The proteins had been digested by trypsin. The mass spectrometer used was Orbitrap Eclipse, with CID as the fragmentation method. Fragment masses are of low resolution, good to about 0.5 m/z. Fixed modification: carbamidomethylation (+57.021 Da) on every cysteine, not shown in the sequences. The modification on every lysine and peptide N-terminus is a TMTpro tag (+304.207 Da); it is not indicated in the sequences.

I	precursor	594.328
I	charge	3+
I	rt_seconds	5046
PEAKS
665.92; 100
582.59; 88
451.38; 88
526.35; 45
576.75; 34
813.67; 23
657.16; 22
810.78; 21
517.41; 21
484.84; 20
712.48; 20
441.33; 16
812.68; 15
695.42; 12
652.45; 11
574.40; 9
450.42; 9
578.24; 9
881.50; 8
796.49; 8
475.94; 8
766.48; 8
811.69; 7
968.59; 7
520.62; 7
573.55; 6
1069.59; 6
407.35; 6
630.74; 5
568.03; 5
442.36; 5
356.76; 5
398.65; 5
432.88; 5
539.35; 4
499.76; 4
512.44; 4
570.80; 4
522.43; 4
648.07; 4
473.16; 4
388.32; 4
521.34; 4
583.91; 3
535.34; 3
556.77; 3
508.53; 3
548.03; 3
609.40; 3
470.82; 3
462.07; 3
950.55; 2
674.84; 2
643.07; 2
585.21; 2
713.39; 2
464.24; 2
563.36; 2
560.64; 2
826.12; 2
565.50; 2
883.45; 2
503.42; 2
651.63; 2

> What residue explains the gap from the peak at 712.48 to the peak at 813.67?
The spacing of 101.19 matches threonine (T), whose residue mass is 101.05.

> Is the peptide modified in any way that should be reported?
No, there is none to report.

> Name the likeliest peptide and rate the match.
  SFLNDSTNFK | secure

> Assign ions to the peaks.
441.33	b5²⁺
451.38	y1
484.84	b6²⁺
521.34	b2-H2O
526.35	b7-H2O²⁺
535.34	b7²⁺
539.35	b2
565.50	y7²⁺
652.45	b3
657.16	b9-H2O²⁺
665.92	b9²⁺
695.42	y9²⁺ or y3-NH3
712.48	y3
713.39	y3+i
766.48	b4
796.49	y4-NH3
813.67	y4
881.50	b5
950.55	b6-H2O
968.59	b6
1069.59	b7

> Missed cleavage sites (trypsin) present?
None.